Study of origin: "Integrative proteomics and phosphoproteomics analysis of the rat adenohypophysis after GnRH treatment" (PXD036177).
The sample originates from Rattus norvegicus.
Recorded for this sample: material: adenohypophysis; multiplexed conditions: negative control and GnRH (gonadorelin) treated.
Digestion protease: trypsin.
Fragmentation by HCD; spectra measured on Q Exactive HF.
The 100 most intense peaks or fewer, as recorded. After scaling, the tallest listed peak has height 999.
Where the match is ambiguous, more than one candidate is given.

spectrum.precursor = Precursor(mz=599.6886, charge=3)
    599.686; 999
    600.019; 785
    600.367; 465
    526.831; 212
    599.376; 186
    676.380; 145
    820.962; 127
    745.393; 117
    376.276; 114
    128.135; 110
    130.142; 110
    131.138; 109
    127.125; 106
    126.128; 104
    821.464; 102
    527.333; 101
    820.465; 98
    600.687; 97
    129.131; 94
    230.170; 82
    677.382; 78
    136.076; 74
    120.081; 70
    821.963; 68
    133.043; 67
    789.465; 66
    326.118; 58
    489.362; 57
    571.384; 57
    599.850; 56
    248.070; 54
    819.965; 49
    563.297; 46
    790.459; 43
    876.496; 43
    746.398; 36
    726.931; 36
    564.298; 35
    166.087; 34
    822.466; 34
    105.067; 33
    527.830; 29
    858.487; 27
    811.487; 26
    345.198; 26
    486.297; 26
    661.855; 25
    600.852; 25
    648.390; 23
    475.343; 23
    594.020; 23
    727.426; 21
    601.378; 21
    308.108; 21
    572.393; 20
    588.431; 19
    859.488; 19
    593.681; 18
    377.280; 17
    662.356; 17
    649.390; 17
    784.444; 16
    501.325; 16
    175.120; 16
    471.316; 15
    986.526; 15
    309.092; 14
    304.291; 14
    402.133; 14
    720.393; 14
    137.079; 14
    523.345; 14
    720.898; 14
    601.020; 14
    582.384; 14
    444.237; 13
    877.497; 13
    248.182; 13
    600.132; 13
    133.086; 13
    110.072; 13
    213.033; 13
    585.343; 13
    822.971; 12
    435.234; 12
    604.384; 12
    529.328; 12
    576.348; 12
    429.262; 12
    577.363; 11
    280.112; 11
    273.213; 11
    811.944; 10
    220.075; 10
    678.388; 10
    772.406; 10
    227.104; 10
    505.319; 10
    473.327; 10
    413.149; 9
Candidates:
1. [+229.1629]-DLATDLSLIEVK[+229.1629] plus a sodium ion in place of a proton (+21.982 Da), site not determined (confidence 85%)
Protein match: Microtubule-associated protein 2 (Map2, P15146) | Protein's organism: Rattus norvegicus
Assignments: 376.276 y1, 475.343 y2, 526.831 y7^2, 726.931 y11^2, 345.198 b1, 529.328 b3, 745.393 b5, 858.487 b6, 501.325 a3, 593.681 precursor-18^3, 594.020 precursor-17^3, 599.686 precursor^3, 230.170 whole tag, 126.128 tag reporter, 127.125 tag reporter, 128.135 tag reporter, 129.131 tag reporter, 130.142 tag reporter, 131.138 tag reporter, 377.280 y1+i, 527.333 y7^2+i, 527.830 y7^2+2i, 600.019 precursor^3+i, 746.398 b5+i, 859.488 b6+i